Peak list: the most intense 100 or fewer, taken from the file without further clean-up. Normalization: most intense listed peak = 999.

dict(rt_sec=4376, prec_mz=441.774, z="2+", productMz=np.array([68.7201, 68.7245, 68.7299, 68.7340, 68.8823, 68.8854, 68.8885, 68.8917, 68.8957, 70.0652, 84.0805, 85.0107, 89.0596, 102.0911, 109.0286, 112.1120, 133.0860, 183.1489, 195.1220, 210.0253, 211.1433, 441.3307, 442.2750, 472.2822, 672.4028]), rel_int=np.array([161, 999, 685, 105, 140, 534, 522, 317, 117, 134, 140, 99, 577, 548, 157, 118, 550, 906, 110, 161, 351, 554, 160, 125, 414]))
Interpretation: LPGANVLAK - possible, 60%; or other - possible, 40%
Assigned peaks: Imm-P at 70.07 | Imm-K-NH3 at 84.08 | a2 at 183.15 | b2 at 211.14 | y7 at 672.40

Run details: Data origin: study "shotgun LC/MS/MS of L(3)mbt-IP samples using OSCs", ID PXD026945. The sample analysed here came from Drosophila melanogaster. The digestion used trypsin. The peptide ions were fragmented by HCD; the mass spectrometer was Q Exactive Plus.